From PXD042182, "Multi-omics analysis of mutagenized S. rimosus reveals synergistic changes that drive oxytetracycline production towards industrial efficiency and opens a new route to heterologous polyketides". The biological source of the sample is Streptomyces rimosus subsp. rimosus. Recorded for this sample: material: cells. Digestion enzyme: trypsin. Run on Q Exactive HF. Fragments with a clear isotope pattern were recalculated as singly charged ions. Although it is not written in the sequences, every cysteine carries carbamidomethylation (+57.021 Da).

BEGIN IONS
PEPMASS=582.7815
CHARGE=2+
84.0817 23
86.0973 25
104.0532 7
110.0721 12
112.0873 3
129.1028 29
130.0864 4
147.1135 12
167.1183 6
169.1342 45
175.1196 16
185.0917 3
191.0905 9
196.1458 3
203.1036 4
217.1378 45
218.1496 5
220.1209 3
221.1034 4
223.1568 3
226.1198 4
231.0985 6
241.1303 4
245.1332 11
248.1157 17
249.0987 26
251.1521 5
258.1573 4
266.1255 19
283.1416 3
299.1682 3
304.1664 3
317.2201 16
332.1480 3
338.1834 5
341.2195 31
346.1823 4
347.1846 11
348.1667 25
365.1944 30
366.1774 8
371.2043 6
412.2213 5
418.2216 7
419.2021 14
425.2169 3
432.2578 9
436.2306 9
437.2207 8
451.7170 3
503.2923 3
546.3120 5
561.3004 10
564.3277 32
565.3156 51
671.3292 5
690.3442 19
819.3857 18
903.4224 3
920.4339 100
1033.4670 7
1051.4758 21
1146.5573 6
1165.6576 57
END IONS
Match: LMTEEEKER
How sure: 99%
Other candidates: none close
Modifications: none | Theoretical neutral mass: 1163.5492 Da | Explained intensity: 36% | Bond coverage: 8 of 8 | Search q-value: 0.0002 | Protein's organism: Streptomyces rimosus | Precursor neutral mass: 1163.548 Da
Interpreted peaks: y1 +R = 175.1196 | y2 +E = 304.1664 | y3 +K = 432.2578 | y4 +E = 561.3004 | y5 +E = 690.3442 | y6 +E = 819.3857 | y7 +T = 920.4339 | y8 +M = 1051.4758 | b2 +LM = 245.1332 | b3 +T = 346.1823 | y7-18^2+ = 451.7170 | y8-18 = 1033.4670 | a2 = 217.1378 | imm(K-17) = 84.0817 | imm(L/I) = 86.0973 | imm(M) = 104.0532 | imm(R-17) = 112.0873